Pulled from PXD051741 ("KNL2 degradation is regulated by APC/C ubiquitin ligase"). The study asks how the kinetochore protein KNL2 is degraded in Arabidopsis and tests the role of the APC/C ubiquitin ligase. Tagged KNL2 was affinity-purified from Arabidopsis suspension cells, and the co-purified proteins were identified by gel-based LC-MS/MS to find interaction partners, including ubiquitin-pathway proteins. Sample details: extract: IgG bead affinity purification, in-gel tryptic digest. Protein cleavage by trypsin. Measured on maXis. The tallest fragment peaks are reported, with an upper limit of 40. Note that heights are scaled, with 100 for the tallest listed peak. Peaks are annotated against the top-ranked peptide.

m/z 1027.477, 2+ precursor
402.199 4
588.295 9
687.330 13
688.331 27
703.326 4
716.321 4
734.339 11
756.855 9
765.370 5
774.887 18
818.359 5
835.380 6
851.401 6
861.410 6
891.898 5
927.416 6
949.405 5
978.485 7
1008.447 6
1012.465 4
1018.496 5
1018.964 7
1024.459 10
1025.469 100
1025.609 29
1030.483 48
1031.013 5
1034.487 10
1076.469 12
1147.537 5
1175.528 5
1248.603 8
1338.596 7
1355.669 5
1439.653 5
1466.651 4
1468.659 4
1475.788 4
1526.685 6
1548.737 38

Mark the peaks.
588.30 y(6), 703.33 y(7) +D, 1076.47 y(10) +QMN, 1175.53 y(11) +V, 1338.60 y(12) +Y, 1439.65 y(13) +T, 1526.69 y(14) +S, 891.90 y(16)^2 +QQ, 927.42 y(17)^2 +A, 978.49 b(9), 1466.65 b(13), 861.41 b(8)-18, 1018.96 prec-17^2

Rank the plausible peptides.
SLAQQSTYVQMNDPSAGEK, confident, 99%

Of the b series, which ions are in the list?
b9 and b13.

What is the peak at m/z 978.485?
The m/z 978.485 peak is b(9), meaning the first 9 residues (SLAQQSTYV), charge 1+.

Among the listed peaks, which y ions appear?
y6, y7, y10, y11, y12, y13, y14, y16 and y17.